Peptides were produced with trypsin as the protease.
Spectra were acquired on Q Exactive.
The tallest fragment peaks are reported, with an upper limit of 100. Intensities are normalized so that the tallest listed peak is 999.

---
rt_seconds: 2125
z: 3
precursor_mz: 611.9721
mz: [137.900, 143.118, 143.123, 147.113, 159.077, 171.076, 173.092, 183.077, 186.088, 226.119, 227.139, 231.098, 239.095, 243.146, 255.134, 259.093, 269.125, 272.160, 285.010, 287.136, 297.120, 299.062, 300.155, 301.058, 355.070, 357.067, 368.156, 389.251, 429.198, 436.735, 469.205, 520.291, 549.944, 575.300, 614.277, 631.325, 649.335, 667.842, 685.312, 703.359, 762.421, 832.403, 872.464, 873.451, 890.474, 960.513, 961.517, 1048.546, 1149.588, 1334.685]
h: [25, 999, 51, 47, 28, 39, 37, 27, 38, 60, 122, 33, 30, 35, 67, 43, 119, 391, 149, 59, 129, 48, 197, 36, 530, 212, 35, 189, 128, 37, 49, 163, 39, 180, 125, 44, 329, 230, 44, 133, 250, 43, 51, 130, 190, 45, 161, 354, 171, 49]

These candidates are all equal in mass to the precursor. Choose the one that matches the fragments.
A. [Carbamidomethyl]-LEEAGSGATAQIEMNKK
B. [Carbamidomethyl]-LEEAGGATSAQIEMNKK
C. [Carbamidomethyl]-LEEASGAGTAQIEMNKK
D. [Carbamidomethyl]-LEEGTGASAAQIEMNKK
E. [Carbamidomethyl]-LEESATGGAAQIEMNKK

B. Count of matched b and y ions: 13 for A, 18 for B, 13 for C, 11 for D and 11 for E.

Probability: 90%
Matched peaks:
147.113	y1
389.251	y3
520.291	y4
649.335	y5
762.421	y6
890.474	y7
961.517	y8
1048.546	y9
1149.588	y10
575.300	y10(2+)
1334.685	y13
667.842	y13(2+)
703.359	y14(2+)
832.403	y16(2+)
300.155	b2
429.198	b3
614.277	b6
685.312	b7
631.325	y5-H2O
872.464	y7-H2O
873.451	y7-NH3
436.735	y7-H2O(2+)
143.118	a1
272.160	a2
159.077	internal SA
173.092	internal AT
186.088	internal AGG
231.098	internal EE-CO
243.146	internal NK
259.093	internal EE
269.125	internal SAQ-H2O
287.136	internal SAQ